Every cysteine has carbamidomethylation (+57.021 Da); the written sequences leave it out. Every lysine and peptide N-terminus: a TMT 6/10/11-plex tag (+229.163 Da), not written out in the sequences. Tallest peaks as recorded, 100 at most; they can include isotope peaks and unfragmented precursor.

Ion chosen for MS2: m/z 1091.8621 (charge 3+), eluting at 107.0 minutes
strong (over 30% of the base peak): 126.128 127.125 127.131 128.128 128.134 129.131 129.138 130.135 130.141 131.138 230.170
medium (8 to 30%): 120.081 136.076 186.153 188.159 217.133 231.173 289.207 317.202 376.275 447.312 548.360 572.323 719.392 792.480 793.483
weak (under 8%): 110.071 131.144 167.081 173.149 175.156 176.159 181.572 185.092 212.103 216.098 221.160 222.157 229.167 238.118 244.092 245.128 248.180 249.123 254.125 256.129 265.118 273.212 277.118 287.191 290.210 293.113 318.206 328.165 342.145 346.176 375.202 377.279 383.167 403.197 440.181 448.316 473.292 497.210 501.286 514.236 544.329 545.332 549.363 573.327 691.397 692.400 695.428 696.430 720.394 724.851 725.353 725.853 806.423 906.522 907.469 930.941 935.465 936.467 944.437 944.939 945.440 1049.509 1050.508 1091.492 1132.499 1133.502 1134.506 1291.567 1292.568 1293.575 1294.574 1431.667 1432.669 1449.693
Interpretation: SPSAFSENRQDYFEYESTNPFTAK 0.99
Mods: only the fixed ones
Molecular formula: C141[13C]8H215N33[15N]2O48
Share of listed intensity explained: 90%
Bond coverage: 15 of 23
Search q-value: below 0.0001
Stretches of unproven order: P2-S3, R9-D11, Y12-E14, Y15-T18
Peak identities:
| m/z | ion |
|---|---|
| 230.17 | intact tag |
| 130.14 | reporter ion |
| 126.13 | reporter ion |
| 127.13 | reporter ion |
| 129.13 | reporter ion |
| 128.13 | reporter ion |
| 129.14 | reporter ion |
| 131.14 | reporter ion |
| 127.13 | reporter ion |
| 128.13 | reporter ion |
| 130.14 | reporter ion |
| 376.28 | y1 |
| 317.20 | b1 |
| 289.21 | a1 |
| 447.31 | y2 |
| 548.36 | y3 |
| 792.48 | y5 |
| 136.08 | immonium Y |
| 120.08 | immonium F |
| 572.32 | b4 |
| 231.17 | intact tag M+1 |
| 217.13 | internal-PF-CO |
| 719.39 | b5 |
| 793.48 | y5 M+1 |
| 725.35 | b11++ M+1 |
| 501.29 | b3 |
| 544.33 | a4 |
| 377.28 | y1 M+1 |
| 245.13 | internal-PF |
| 256.13 | internal-PSA |
| 328.17 | internal-PFT-H2O |
| 549.36 | y3 M+1 |
| 695.43 | y4 |
| 724.85 | b11++ |
| 448.32 | y2 M+1 |
| 346.18 | internal-PFT |
| 318.21 | b1 M+1 |
| 720.39 | b5 M+1 |
| 573.33 | b4 M+1 |
| 238.12 | internal-PSA-H2O |
| 935.47 | b7 |
| 473.29 | a3 |
| 293.11 | internal-EY |
| 265.12 | internal-EY-CO |
| 277.12 | internal-FE |
| 691.40 | a5 |
| 725.85 | b11++ M+2 |
| 1432.67 | b11-NH3 M+1 |
| 806.42 | b6 |
| 936.47 | b7 M+1 |
| 167.08 | internal-PS-H2O |
| 1431.67 | b11-NH3 |
| 545.33 | a4 M+1 |
| 216.10 | internal-TN |
| 514.24 | internal-NRQD |
| 185.09 | internal-PS |
| 244.09 | internal-EN |
| 1049.51 | b8 |
| 249.12 | internal-FT |
| 290.21 | a1 M+1 |
| 692.40 | a5 M+1 |
| 1050.51 | b8 M+1 |
| 403.20 | internal-PSAF |
| 440.18 | internal-YFE |
| 131.14 | reporter ion |
| 212.10 | internal-NP |
| 696.43 | y4 M+1 |
| 906.52 | y6 |
| 907.47 | a7 |
| 944.44 | b14++ |

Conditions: The sample originates from Mus musculus. Sample details: strain: C57BL/6J background; material: hippocampus; time: postnatal day 20; extract: total proteome (phospho-enrichment flow-through), high-pH reversed-phase fraction; tmt mix: 5 control and 5 Ndr1/2 double knockout hippocampi; fraction: high-pH fraction 4. Protein digestion was performed with trypsin. How were the spectra acquired? On Orbitrap Eclipse, using HCD.